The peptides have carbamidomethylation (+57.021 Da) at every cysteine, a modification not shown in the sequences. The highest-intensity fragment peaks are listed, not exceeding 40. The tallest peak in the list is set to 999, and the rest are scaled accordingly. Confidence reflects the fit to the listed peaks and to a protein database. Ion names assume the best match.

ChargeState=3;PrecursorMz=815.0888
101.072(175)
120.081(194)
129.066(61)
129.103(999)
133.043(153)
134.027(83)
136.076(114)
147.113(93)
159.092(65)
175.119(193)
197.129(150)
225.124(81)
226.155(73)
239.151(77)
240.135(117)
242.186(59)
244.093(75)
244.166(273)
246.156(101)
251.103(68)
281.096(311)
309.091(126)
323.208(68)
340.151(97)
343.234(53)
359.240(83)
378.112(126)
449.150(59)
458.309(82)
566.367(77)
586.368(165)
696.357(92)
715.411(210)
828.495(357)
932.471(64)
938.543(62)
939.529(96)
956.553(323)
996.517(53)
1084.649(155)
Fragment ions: 828.495 [y7] | 956.553 [y8] | 715.411 [y6] | 175.119 [y1] | 101.072 [imm. Q] | 586.368 [y5] | 1084.649 [y9] | 197.129 [a2] | 136.076 [imm. Y] | 246.156 [y2] | 340.151 [b3] | 939.529 [y8-17] | 696.357 [b6] | 359.240 [y3] | 458.309 [y4] | 225.124 [b2] | 244.093 [internal-DQ] | 938.543 [y8-18] | 242.186 [internal-LK]
ID: [Gln->pyro-Glu]-QIDLKDYEDQQKQLEQVIAR
Estimated probability: 99%
Mods: cyclisation to pyroglutamate on the N-terminus
Calculated mass: 2442.2391 Da
Intensity explained: 46%
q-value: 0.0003
Precursor neutral mass: 2442.245 Da
Order not fixed by the main ion series: Q1-I2, L4-D6, Y7-Q11

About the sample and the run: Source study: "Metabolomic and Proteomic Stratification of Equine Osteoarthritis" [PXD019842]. Sample from Equus caballus. Recorded for this sample: material: synovial fluid; extract: native (no depletion). The enzyme used for digestion was trypsin. Instrument for these spectra: Q Exactive.